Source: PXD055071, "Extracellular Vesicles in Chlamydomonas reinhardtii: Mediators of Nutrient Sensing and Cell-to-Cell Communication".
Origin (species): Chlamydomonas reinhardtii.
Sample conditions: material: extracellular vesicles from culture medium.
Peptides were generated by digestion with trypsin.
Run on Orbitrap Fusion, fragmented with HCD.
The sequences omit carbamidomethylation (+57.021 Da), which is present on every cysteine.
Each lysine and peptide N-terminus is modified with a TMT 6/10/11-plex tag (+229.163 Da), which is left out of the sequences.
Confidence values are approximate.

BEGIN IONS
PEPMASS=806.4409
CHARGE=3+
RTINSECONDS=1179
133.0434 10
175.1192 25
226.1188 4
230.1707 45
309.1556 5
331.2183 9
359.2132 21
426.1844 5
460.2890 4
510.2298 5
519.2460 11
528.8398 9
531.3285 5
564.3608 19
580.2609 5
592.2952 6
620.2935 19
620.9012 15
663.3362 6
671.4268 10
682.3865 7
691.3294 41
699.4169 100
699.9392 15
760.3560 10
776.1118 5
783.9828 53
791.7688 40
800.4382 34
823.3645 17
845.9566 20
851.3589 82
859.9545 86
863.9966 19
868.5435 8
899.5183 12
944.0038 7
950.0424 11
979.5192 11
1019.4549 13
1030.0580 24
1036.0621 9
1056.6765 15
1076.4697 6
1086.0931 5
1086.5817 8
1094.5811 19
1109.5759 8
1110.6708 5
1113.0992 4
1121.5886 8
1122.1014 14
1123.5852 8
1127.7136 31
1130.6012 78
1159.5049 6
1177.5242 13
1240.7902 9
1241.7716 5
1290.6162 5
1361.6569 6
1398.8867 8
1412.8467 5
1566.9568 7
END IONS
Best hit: ECTACPAGTIAKPAALTAR - 99%
Formula: C97[13C]8H179N27[15N]2O31S2; Calculated monoisotopic mass: 2416.2972 Da; Precursor error: +1.5 ppm; Explained intensity: 78%; Bond coverage: 16 of 18; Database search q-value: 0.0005; Observed mass: 2416.301 Da; Order not fixed by the main ion series: P6-A7, P13-A14
Explained peaks:
133.0434 imm(C(cam))
175.1192 y1
226.1188 internal PAG
230.1707 tag ion
331.2183 a1
359.2132 b1
460.2890 y4
519.2460 b2
528.8398 y8++
531.3285 y5
564.3608 y9++
592.2952 a3
620.2935 b3
620.9012 y10++
663.3362 a4
671.4268 y11++
682.3865 y7-NH3
691.3294 b4
699.4169 y7
699.9392 y12++
783.9828 y14++
800.4382 prec-H2O+++
823.3645 a5
851.3589 b5
859.9545 b12++
863.9966 y15++
899.5183 y16++
944.0038 b14++
950.0424 y17++
979.5192 b15++
1019.4549 b7
1030.0580 y18++
1036.0621 b16++
1056.6765 y8
1076.4697 b8
1086.5817 b17++
1113.0992 b18-H2O++
1122.1014 b18++
1127.7136 y9
1159.5049 b9-H2O
1177.5242 b9
1240.7902 y10
1290.6162 b10
1361.6569 b11
1566.9568 y14